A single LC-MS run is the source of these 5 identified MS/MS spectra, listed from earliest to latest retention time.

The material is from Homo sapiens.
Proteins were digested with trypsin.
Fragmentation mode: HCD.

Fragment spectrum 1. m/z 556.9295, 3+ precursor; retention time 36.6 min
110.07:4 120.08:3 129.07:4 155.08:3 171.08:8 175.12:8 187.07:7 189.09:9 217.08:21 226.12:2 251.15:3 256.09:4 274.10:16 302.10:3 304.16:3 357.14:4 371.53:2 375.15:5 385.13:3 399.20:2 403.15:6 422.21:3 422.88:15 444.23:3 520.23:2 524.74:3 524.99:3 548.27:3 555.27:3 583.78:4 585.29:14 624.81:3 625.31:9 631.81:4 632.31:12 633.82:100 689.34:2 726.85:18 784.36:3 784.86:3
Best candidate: TDGEPGPQGWSPRER (99%)
PTMs: none | Share of listed intensity explained: 76% | Organism: Homo sapiens
Fragment assignments: 155.08 is int(PG); 175.12 is y1; 187.07 is int(GE); 189.09 is a2; 217.08 is b2; 226.12 is int(PQ); 256.09 is b3-H2O; 274.10 is b3; 302.10 is int(DGE); 304.16 is y2; 375.15 is a4; 385.13 is b4-H2O; 403.15 is b4; 444.23 is y7^2; 548.27 is y9-NH3^2; 585.29 is y10^2; 624.81 is y11-H2O^2; 625.31 is y11-NH3^2; 633.82 is y11^2; 689.34 is y12-H2O^2; 726.85 is y13^2; 784.36 is y14^2; 784.86 is y14^2 isotope

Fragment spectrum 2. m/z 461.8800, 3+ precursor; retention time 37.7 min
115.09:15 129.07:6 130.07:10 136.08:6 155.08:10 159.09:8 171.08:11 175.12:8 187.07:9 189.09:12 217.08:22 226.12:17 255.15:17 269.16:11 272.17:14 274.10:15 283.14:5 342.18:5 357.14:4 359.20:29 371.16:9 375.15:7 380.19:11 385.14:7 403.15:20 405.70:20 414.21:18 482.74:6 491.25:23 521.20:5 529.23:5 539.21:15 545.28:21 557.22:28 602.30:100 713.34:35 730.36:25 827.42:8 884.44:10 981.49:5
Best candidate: TDGEPGPQGWSPR (99%)
PTMs: none | Share of listed intensity explained: 87% | Organism: Homo sapiens
Fragment assignments: 155.08 is int(PG); 159.09 is imm(W); 175.12 is y1; 187.07 is int(GE); 189.09 is a2; 217.08 is b2; 226.12 is int(PQ); 255.15 is y2-NH3; 272.17 is y2; 274.10 is b3; 283.14 is int(GPQ); 342.18 is y3-NH3; 359.20 is y3; 375.15 is a4; 380.19 is int(PGPQ); 385.14 is b4-H2O; 403.15 is b4; 405.70 is y7-NH3^2; 414.21 is y7^2; 482.74 is y9-NH3^2; 491.25 is y9^2; 529.23 is a6; 539.21 is b6-H2O; 545.28 is y4; 557.22 is b6; 602.30 is y5; 713.34 is y6-NH3; 730.36 is y6; 827.42 is y7; 884.44 is y8; 981.49 is y9

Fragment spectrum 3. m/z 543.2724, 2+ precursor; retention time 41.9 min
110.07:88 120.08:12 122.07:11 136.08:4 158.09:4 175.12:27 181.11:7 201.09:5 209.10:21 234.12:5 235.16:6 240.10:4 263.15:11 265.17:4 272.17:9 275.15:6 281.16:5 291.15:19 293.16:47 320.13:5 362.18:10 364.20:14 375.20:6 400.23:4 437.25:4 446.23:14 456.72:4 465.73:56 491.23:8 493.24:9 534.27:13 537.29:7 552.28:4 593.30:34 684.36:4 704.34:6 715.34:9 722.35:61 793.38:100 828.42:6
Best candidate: (ac)-LHAEFAAER (99%)
PTMs: acetylation on the N-terminus | Share of listed intensity explained: 80% | Organism: Homo sapiens
Fragment assignments: 110.07 is imm(H); 120.08 is imm(F); 158.09 is y1-NH3; 175.12 is y1; 181.11 is int(HA-CO); 201.09 is int(AE); 209.10 is int(HA); 265.17 is a2; 275.15 is b2-H2O; 293.16 is b2; 364.20 is b3; 375.20 is y3; 446.23 is y4; 456.72 is y8-H2O^2; 465.73 is y8^2; 493.24 is b4; 534.27 is prec-H2O^2; 593.30 is y5; 704.34 is y6-H2O; 722.35 is y6; 793.38 is y7

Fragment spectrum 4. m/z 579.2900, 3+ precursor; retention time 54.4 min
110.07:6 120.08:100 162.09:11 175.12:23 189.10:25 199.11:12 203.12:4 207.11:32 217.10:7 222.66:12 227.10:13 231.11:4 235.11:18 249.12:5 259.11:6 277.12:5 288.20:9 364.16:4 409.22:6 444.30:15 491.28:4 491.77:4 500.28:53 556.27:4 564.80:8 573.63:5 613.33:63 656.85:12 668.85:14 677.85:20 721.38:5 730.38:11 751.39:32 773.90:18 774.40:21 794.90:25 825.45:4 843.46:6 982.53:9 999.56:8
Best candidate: (ac)-FSFSPEPTLEDIRR (90%)
PTMs: acetylation on the N-terminus | Share of listed intensity explained: 75% | Organism: Homo sapiens
Fragment assignments: 120.08 is imm(F); 162.09 is a1; 175.12 is y1; 199.11 is int(PT); 207.11 is int(SF-CO); 217.10 is int(SF-H2O); 222.66 is y3^2; 227.10 is int(PE); 235.11 is int(SF); 249.12 is a2; 259.11 is b2-H2O; 277.12 is b2; 444.30 is y3; 491.28 is y8-H2O^2; 491.77 is y8-NH3^2; 500.28 is y8^2; 556.27 is int(PTLED); 564.80 is y9^2; 613.33 is y10^2; 656.85 is y11^2; 721.38 is y12-H2O^2; 730.38 is y12^2; 773.90 is y13^2; 774.40 is y13^2 isotope; 982.53 is y8-NH3; 999.56 is y8

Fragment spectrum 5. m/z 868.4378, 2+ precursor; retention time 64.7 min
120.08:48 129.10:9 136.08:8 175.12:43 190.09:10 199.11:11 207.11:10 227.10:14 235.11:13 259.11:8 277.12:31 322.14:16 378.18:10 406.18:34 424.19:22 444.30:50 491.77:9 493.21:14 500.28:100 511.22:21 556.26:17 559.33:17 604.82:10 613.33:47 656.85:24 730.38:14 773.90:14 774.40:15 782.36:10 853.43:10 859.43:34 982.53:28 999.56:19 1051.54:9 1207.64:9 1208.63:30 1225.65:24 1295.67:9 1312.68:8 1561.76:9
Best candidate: (ac)-FSFSPEPTLEDIRR (99%)
PTMs: acetylation on the N-terminus | Share of listed intensity explained: 93% | Organism: Homo sapiens
Fragment assignments: 120.08 is imm(F); 175.12 is y1; 190.09 is b1; 199.11 is int(PT); 207.11 is int(SF-CO); 227.10 is int(PE); 235.11 is int(SF); 259.11 is b2-H2O; 277.12 is b2; 322.14 is int(SFS); 406.18 is b3-H2O; 424.19 is b3; 444.30 is y3; 491.77 is y8-NH3^2; 493.21 is b4-H2O; 500.28 is y8^2; 511.22 is b4; 556.26 is int(PTLED); 559.33 is y4; 604.82 is y10-NH3^2; 613.33 is y10^2; 656.85 is y11^2; 730.38 is y12^2; 773.90 is y13^2; 774.40 is y13^2 isotope; 859.43 is prec-H2O^2; 982.53 is y8-NH3; 999.56 is y8; 1207.64 is y10-H2O; 1208.63 is y10-NH3; 1225.65 is y10; 1295.67 is y11-NH3; 1312.68 is y11; 1561.76 is b13